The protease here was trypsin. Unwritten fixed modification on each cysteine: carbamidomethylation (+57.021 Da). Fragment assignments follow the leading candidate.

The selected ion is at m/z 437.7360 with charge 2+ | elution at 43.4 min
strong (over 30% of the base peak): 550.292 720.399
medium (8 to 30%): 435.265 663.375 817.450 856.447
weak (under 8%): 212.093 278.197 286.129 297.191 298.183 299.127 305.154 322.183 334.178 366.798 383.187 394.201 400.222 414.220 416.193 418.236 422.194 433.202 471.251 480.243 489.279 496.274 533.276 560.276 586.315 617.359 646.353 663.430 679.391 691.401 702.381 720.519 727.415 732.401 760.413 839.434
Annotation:
  720.40 y6
  550.29 y4
  663.38 y5
  817.45 y7
  435.27 y3
  322.18 y2
  533.28 y4-NH3
  418.24 y3-NH3
  400.22 y7-H2O++
  305.15 y2-NH3
  646.35 y5-NH3
  383.19 internal PGID
  496.27 internal PGIDL
  702.38 y6-H2O
  422.19 b5-H2O
Candidate sequences:
#1 GPGIDLFR | confident, 99%
Mass error: -15.3 ppm | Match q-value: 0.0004 | Measured neutral mass: 873.457 Da